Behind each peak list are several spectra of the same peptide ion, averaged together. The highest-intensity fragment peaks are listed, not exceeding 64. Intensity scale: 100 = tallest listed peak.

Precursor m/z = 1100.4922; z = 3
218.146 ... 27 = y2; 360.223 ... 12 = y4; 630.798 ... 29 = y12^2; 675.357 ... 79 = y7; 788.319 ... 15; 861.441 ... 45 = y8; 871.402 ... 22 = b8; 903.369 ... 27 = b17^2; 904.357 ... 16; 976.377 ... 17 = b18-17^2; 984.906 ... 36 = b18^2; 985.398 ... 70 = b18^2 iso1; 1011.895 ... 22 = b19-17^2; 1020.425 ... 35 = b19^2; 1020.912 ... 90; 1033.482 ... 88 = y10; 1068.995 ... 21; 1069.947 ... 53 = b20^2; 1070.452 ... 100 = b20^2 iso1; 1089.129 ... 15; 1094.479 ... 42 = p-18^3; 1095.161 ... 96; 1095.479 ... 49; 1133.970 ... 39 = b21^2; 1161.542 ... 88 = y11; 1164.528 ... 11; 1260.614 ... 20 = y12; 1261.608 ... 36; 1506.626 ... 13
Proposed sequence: VADVAHFMGMSEEDATNYAVQN[Deamidated]GWSLDAAAK [0.90]
Mods: deamidation on N22 | Calculated monoisotopic mass: 3298.4547 Da | Intensity explained: 70% | Bonds covered: 10 of 30

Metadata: Sample species: Zea mays. Fragmentation: CID.